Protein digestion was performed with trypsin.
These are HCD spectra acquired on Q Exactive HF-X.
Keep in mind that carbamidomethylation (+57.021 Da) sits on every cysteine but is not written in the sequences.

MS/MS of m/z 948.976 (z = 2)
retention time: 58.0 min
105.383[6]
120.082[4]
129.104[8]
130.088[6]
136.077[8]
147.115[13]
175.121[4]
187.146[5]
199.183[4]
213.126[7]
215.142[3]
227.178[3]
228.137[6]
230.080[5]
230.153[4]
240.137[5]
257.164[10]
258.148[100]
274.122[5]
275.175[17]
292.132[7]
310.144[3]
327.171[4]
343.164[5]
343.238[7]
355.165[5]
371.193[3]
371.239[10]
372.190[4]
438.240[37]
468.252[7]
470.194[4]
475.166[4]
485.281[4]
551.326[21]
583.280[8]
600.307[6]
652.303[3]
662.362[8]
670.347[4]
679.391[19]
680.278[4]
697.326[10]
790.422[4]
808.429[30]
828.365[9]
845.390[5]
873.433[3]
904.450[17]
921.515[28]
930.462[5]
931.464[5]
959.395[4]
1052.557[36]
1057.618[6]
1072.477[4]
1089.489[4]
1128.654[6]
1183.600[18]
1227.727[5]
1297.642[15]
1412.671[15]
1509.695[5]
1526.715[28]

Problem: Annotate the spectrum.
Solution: 147.115 y1, 275.175 y2, 438.240 y3, 551.326 y4, 679.391 y5, 808.429 y6, 921.515 y7, 1052.557 y8, 1183.600 y9, 1297.642 y10, 1412.671 y11, 1526.715 y12, 258.148 b3, 485.281 b5, 600.307 b6, 845.390 b8, 129.104 y1-H2O, 130.088 y1-NH3, 257.164 y2-H2O, 662.362 y5-NH3, 790.422 y6-H2O, 1509.695 y12-NH3, 240.137 b3-H2O, 468.252 b5-NH3, 583.280 b6-NH3, 697.326 b7-NH3, 828.365 b8-NH3, 230.153 a3, 199.183 internal LL-CO, 227.178 internal LL, 228.137 internal LN, 230.080 internal ND, 292.132 internal YQ, 343.164 internal LND, 475.166 internal NDNM, 136.077 immonium Y

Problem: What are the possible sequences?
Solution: SGLLNDNMMLEQLYQK (confidence 0.99)

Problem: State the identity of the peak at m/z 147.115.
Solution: The ion y1 gives the peak at m/z 147.115; it corresponds to the last residue (K), charge 1+.